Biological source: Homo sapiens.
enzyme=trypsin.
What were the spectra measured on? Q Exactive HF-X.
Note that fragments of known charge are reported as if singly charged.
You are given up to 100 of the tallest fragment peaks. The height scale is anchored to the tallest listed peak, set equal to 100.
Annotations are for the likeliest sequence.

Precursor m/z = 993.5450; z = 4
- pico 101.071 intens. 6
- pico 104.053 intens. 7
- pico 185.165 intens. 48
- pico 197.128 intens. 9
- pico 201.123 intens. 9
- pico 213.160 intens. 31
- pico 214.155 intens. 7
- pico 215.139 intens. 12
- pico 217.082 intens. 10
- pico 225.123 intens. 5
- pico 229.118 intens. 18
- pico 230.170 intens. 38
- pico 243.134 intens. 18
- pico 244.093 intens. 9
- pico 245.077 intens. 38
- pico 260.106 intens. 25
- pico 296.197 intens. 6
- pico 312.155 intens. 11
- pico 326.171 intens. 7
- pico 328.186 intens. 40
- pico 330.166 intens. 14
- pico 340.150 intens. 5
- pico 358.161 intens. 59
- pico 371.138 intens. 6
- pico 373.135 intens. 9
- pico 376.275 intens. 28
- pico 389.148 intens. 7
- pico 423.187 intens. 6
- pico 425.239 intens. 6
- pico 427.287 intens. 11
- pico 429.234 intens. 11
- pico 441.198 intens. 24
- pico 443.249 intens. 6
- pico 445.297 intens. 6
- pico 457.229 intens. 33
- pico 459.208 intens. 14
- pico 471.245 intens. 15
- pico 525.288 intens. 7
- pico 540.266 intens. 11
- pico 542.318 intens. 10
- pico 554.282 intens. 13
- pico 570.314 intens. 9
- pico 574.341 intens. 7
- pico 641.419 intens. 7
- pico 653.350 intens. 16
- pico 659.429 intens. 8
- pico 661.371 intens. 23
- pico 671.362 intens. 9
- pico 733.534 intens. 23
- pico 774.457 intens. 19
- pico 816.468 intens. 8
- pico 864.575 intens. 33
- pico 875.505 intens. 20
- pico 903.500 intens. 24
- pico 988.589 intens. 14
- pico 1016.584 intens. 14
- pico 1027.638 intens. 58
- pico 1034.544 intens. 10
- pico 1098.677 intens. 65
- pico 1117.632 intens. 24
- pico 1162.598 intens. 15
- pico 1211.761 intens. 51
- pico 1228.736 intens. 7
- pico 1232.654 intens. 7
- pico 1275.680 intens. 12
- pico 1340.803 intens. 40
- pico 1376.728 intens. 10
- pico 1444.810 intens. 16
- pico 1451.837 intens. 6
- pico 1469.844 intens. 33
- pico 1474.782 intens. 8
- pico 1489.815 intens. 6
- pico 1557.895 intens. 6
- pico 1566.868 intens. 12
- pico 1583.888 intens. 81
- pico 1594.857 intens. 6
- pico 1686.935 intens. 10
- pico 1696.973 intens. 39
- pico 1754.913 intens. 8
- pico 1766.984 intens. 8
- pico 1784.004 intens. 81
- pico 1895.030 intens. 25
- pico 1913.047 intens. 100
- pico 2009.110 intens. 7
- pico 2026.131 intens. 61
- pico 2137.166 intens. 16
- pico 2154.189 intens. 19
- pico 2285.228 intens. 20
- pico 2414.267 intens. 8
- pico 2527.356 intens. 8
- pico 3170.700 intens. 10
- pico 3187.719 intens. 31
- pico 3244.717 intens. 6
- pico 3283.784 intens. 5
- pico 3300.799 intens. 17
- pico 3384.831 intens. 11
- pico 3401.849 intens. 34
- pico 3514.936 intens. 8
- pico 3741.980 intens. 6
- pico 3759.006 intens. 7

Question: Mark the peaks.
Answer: 376.275 -> y1+, 733.534 -> y2+, 864.575 -> y3+, 1027.638 -> y4+, 1098.677 -> y5+, 1211.761 -> y6+, 1340.803 -> y7+, 1469.844 -> y8+, 1583.888 -> y9+, 1696.973 -> y10+, 1784.004 -> y11+, 1913.047 -> y12+, 2026.131 -> y13+, 2154.189 -> y14+, 2285.228 -> y15+, 2414.267 -> y16+, 2527.356 -> y17+, 3187.719 -> y21+, 3300.799 -> y22+, 3401.849 -> y23+, 3514.936 -> y24+, 3759.006 -> y26+, 213.160 -> b2+, 328.186 -> b3+, 457.229 -> b4+, 570.314 -> b5+, 671.362 -> b6+, 1228.736 -> b9+, 1444.810 -> b11+, 1557.895 -> b12+, 1686.935 -> b13+, 1451.837 -> y8-H2O+, 1566.868 -> y9-NH3+, 1766.984 -> y11-NH3+, 1895.030 -> y12-H2O+, 2009.110 -> y13-NH3+, 2137.166 -> y14-NH3+, 3170.700 -> y21-NH3+, 3283.784 -> y22-NH3+, 3384.831 -> y23-NH3+, 3741.980 -> y26-NH3+, 653.350 -> b6-H2O+, 185.165 -> a2+, 429.234 -> a4+, 542.318 -> a5+, 197.128 -> internal LT-H2O, 201.123 -> internal LS, 215.139 -> internal LT, 217.082 -> internal TD, 225.123 -> internal EL-H2O, 229.118 -> internal LD, 243.134 -> internal EL, 244.093 -> internal NE, 245.077 -> internal DE, 260.106 -> internal MQ, 312.155 -> internal TDL-H2O, 330.166 -> internal TDL, 340.150 -> internal LDE-H2O, 358.161 -> internal LDE, 371.138 -> internal EMQ-H2O, 373.135 -> internal NEE, 389.148 -> internal EMQ, 427.287 -> internal SK[+229.1629]-H2O, 443.249 -> internal IESL, 445.297 -> internal SK[+229.1629], 459.208 -> internal DELT, 471.245 -> internal LDEL, 574.341 -> internal K[+229.1629]TD, 659.429 -> internal TLSK[+229.1629], 661.371 -> internal SK[+229.1629]TD, 101.071 -> immonium Q, 104.053 -> immonium M, 230.170 -> whole tag

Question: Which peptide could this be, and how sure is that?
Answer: VLDELTLSK[+229.1629]TDLEMQIESLNEELAYMK[+229.1629]K[+229.1629], 99%

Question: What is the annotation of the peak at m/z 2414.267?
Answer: The peak at m/z 2414.267 comes from y16+, that is, the last 16 residues (EMQIESLNEELAYMKK), charge 1+.